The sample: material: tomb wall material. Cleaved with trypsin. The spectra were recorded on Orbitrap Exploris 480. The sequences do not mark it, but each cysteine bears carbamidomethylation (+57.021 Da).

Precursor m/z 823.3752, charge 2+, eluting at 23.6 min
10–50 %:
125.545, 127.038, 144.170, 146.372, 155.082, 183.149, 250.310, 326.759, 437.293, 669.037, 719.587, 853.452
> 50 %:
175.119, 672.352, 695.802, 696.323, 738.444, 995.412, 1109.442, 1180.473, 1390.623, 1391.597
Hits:
1) GPTPLANSCNEACVR: 0.90
Chemical formula: C65H108N22O24S2 | Precursor error: +0.6 ppm | Bonds covered: 6 of 14 | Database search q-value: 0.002 | Neutral mass: 1644.736 Da | Termini: one end was not made by the enzyme | Residues the ladder does not order: G1-P2, P4-L5, S8-V14
Fragment annotation:
- 155.082: b2
- 175.119: y1
- 695.802: y12++
- 995.412: y8
- 1109.442: y9
- 1180.473: y10
- 1390.623: y12